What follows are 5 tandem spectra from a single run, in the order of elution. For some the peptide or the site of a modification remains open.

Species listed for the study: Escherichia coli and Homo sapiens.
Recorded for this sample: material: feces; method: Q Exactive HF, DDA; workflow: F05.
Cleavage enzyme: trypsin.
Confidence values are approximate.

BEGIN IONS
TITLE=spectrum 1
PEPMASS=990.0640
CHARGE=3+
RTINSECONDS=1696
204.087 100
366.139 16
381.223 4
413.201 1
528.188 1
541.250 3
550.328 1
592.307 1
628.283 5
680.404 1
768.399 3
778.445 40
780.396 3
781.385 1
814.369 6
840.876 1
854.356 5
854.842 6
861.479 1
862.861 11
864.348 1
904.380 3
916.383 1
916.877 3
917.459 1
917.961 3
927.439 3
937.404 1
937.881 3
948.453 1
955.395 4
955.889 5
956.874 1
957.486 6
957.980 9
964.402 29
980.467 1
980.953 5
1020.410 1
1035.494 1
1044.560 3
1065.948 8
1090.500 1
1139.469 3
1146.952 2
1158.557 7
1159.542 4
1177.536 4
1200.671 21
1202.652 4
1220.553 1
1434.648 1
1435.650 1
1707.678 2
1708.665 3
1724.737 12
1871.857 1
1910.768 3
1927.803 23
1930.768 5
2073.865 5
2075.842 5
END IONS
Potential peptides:
1. C[Carbamidomethyl]SGN[Glycan:HexNAc3Hex3Fuc1]ESYLWSC[Carbamidomethyl]PHK with an M+2 precursor [90%]
Fragment matches:
- y3+ +PHK, 381.223
- y4+ +C[Carbamidomethyl], 541.250
- y5+ +S, 628.283
- y6+ +W, 814.369
- y7+ +L, 927.439
- y8+ +Y, 1090.500
- y9+ +S, 1177.536
- y9-H2O+, 1159.542
- ox HexNAc, 204.087
- ox HexHexNAc, 366.139
- ox Hex2HexNAc, 528.188
- Y0++, 862.861
- Y1++, 964.402
- Y2++, 1065.948
- Y3++, 1146.952
- Y0+, 1724.737
- Y1+, 1927.803
- Y1+Fuc+, 2073.865

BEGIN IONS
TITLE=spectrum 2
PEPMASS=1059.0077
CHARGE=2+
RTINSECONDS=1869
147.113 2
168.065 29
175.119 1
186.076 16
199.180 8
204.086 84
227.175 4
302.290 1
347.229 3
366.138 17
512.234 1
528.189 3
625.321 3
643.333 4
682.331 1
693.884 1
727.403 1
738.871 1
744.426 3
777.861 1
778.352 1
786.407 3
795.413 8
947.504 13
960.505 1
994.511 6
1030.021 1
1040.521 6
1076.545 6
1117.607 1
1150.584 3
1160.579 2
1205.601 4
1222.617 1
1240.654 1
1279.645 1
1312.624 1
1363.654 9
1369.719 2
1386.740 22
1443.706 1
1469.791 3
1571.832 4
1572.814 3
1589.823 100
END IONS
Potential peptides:
1. ILGTEEPSN[Glycan:HexNAc2Hex2]VTVK [90%]
Fragment matches:
- y1+ +K, 147.113
- y3+ +TV, 347.229
- y7+, 744.426
- y11+, 1160.579
- b2+ +IL, 227.175
- b6+, 643.333
- b10+, 1040.521
- b12+ +TV, 1240.654
- y7-NH3+, 727.403
- b6-H2O+, 625.321
- a2+, 199.180
- ox HexNAc-2H2O, 168.065
- ox HexNAc-H2O, 186.076
- ox HexNAc, 204.086
- ox HexHexNAc, 366.138
- ox Hex2HexNAc, 528.189
- Y0++, 693.884
- Y1++, 795.413
- Y0+, 1386.740
- Y1+, 1589.823

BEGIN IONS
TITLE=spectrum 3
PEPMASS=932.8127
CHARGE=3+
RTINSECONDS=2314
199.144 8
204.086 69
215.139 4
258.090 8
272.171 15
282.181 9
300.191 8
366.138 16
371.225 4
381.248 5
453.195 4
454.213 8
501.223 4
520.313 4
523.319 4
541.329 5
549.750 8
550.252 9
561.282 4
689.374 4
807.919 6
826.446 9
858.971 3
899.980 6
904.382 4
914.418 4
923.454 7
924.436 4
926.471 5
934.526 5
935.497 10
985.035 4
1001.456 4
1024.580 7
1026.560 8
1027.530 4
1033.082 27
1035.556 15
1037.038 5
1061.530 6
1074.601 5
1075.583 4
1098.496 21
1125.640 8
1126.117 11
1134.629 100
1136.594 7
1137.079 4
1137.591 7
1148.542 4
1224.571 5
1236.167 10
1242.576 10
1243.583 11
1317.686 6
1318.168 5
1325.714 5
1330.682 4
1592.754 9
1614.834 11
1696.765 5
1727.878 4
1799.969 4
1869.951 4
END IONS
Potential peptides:
1. VVTVAALGTN[Glycan:HexNAc2Hex2]ISIHKDEIGK with an M+1 precursor [90%]
Fragment matches:
- y5+, 561.282
- y6+ +K, 689.374
- y7+ +H, 826.446
- y9+ +SI, 1026.560
- b2+ +VV, 199.144
- b3+ +T, 300.191
- b6+ +VAA, 541.329
- b3-H2O+, 282.181
- b4-H2O+, 381.248
- b6-H2O+, 523.319
- ox HexNAc, 204.086
- ox HexHexNAc, 366.138
- Y0++, 1033.082
- Y1++, 1134.629
- Y2++, 1236.167
- int. VTVA, 371.225

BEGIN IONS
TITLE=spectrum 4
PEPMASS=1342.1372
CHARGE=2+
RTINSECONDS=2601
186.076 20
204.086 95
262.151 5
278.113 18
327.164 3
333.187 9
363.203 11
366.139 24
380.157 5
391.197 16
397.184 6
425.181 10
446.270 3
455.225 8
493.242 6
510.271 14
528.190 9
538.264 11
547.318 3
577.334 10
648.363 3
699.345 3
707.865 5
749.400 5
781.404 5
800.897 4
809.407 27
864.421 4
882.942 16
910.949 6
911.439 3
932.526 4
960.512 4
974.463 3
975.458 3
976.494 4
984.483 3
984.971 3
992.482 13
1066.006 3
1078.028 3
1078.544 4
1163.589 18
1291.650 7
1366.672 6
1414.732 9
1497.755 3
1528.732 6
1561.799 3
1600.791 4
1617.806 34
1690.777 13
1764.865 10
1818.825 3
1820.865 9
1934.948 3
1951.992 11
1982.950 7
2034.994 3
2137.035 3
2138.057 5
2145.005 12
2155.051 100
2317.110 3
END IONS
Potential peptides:
1. GGYIFPTQQPN[Glycan:HexNAc2Hex2]TTTLASR with an M+1 precursor [90%]
Fragment matches:
- y2+ +SR, 262.151
- y3+ +A, 333.187
- y4+ +L, 446.270
- y5+ +T, 547.318
- y6+ +T, 648.363
- y9+ +PNT, 960.512
- y13+, 1414.732
- y13++, 707.865
- y14+ +F, 1561.799
- y14++, 781.404
- b3+ +GGY, 278.113
- b4+ +I, 391.197
- b5+ +F, 538.264
- b8+ +PTQ, 864.421
- b9+ +Q, 992.482
- b9-H2O+, 974.463
- b9-NH3+, 975.458
- a4+, 363.203
- a5+, 510.271
- ox HexNAc-H2O, 186.076
- ox HexNAc, 204.086
- ox HexHexNAc, 366.139
- ox Hex2HexNAc, 528.190
- Y0++, 976.494
- Y1++, 1078.028
- Y0+, 1951.992
- Y1+, 2155.051
- int. PTQ, 327.164
- int. PTQQ, 455.225

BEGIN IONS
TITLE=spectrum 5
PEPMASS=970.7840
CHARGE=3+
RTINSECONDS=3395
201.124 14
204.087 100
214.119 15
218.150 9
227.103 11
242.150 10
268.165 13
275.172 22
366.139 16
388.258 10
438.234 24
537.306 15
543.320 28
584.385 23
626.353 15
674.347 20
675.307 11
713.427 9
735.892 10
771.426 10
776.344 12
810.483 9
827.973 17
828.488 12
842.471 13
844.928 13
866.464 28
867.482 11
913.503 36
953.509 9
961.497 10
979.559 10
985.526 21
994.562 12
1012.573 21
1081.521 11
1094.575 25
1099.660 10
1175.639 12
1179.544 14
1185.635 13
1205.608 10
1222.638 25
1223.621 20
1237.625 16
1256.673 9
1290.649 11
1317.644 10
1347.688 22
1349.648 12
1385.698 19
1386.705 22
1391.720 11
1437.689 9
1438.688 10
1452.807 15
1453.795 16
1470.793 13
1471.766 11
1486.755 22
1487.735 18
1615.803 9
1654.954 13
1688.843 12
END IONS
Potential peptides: not identified